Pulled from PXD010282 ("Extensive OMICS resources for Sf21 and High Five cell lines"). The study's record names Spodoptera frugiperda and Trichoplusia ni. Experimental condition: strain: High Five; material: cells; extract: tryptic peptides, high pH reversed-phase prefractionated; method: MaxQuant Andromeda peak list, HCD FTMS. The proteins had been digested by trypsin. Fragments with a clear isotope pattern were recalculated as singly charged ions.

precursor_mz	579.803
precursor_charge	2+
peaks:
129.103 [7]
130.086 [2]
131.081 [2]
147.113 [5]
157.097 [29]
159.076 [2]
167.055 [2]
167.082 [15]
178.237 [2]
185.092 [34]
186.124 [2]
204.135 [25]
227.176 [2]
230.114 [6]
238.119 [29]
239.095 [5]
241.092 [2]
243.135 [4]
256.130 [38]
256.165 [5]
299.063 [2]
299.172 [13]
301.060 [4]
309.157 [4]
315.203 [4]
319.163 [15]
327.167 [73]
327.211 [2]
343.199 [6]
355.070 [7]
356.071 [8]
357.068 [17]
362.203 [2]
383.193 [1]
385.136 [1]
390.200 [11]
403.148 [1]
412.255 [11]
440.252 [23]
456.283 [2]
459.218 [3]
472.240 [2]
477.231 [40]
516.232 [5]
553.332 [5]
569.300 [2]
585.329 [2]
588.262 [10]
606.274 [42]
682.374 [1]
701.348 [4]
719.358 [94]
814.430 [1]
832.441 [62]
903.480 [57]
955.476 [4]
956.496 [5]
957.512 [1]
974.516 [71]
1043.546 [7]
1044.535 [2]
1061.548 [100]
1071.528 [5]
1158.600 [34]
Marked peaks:
147.113	y1
204.135	y2
319.163	y3
390.200	y4
477.231	y5
606.274	y6
719.358	y7
832.441	y8
903.480	y9
974.516	y10
1061.548	y11
185.092	b2
256.130	b3
327.167	b4
440.252	b5
553.332	b6
682.374	b7
955.476	b10
129.103	y1-H2O
130.086	y1-NH3
186.124	y2-H2O
459.218	y5-H2O
588.262	y6-H2O
701.348	y7-H2O
814.430	y8-H2O
1043.546	y11-H2O
167.082	b2-H2O
238.119	b3-H2O
309.157	b4-H2O
157.097	a2
299.172	a4
412.255	a5
1158.600	p
131.081	SA-CO internal
159.076	SA internal
227.176	II internal
230.114	SAA internal
243.135	IE internal
256.165	AAI internal
343.199	SAAI internal
403.148	ESAD internal
Best candidate: PSAAIIESADGK (secure, 99%)
Chemical formula: C49H83N13O19; Calculated monoisotopic mass: 1157.5928 Da; Share of listed intensity explained: 91%; Cleavages seen: 11 of 11; From protein: Flocculation protein FLO11 (LOC113504399, A0A7E5WQ43); Position in protein: 661-672; Organism: Trichoplusia ni